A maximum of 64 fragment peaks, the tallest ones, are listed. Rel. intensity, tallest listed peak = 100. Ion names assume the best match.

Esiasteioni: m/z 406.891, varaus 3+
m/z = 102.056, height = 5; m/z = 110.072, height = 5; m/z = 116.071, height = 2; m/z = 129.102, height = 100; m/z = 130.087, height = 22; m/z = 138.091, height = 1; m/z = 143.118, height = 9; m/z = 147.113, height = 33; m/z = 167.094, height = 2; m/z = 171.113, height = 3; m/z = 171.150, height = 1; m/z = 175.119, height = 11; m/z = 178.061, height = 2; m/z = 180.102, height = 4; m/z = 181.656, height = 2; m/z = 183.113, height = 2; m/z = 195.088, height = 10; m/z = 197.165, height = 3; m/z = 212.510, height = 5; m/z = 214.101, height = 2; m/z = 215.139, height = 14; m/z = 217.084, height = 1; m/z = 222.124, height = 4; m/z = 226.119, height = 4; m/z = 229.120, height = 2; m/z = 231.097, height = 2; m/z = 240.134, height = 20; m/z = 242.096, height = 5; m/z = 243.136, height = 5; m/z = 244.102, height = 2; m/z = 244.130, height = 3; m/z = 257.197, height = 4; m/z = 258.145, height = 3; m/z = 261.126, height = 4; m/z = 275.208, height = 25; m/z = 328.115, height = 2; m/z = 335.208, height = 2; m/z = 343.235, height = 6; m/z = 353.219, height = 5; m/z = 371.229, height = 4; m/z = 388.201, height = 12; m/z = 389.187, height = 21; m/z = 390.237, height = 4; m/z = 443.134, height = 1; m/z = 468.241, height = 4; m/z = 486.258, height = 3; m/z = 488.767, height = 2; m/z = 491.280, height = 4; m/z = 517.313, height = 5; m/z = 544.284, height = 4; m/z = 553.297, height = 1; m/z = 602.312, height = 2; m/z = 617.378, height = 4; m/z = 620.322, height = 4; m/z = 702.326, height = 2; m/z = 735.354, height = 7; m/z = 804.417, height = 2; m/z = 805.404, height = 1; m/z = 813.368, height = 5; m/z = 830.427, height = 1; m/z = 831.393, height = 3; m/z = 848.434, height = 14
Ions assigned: {"147.113": "y_1 +K", "275.208": "y_2 +K", "390.237": "y_3 +D", "491.280": "y_4 +T", "620.322": "y_5 +E", "735.354": "y_6 +N(deam)", "848.434": "y_7 +L", "488.767": "y_8++ +K", "553.297": "y_9++ +E", "243.136": "b_2 +IE", "371.229": "b_3 +K", "129.102": "y_1-H2O", "130.087": "y_1-NH3", "257.197": "y_2-H2O", "602.312": "y_5-H2O", "830.427": "y_7-H2O", "544.284": "y_9-H2O++", "353.219": "b_3-H2O", "215.139": "a_2", "343.235": "a_3", "486.258": "internal EKLN(deam)", "102.056": "immonium E"}
Peptide: IEKLN(deam)ETDKK [99%]
Modified residues: deamidation on N5
Intensity explained: 60%
Bonds covered: 9 of 9
Protein: Small ribosomal subunit protein uS19 (rpsS, P21476)
Protein positions: 19-28
Taxon: Bacillus subtilis
Measured neutral mass: 1217.651 Da
Order not shown by the fragments: none

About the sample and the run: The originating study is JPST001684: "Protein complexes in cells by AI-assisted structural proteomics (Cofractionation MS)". Organism of origin: Bacillus subtilis subsp. subtilis str. 168. The sample: strain: 168. The proteins had been digested by trypsin. Instrument | Q Exactive.